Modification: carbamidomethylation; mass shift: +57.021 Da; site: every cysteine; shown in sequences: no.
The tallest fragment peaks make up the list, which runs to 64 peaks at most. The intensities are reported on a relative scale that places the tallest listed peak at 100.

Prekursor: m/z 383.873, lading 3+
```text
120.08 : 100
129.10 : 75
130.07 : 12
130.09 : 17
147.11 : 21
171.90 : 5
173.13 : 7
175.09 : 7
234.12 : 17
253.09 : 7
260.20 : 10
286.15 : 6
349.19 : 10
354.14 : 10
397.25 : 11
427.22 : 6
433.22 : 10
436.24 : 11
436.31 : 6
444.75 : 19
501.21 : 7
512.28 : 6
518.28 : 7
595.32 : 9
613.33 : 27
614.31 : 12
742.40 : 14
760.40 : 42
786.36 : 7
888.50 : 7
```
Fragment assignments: 147.11 y1, 260.20 y2, 397.25 y3, 512.28 y4, 613.33 y5, 760.40 y6, 888.50 y7, 444.75 y7 2+, 518.28 y8 2+, 129.10 y1-H2O, 130.09 y1-NH3, 595.32 y5-H2O, 742.40 y6-H2O, 436.24 y7-NH3 2+, 234.12 a2, 253.09 internal DH, 501.21 internal FTDH, 120.08 F immonium
Call: NFKFTDHLK
Certainty: confident, 99%
Competing matches: none close
PTMs: none
Theoretical neutral mass: 1148.5978 Da
Share of listed intensity explained: 80%
Bonds covered: 8 of 8
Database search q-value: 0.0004
Measured neutral mass: 1148.597 Da
Stretches of unproven order: none

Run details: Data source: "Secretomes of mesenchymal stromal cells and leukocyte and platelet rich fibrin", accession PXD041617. Source organism: Homo sapiens. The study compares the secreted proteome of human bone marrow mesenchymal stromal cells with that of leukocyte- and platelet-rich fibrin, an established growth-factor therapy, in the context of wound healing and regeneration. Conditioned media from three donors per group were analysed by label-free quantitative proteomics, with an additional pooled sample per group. Sample details: material: L-PRF conditioned medium; extract: conditioned medium, 3 kDa ultrafiltration. The proteins were cleaved with trypsin. The measurements used LTQ Orbitrap Elite as the mass spectrometer and HCD for fragmentation.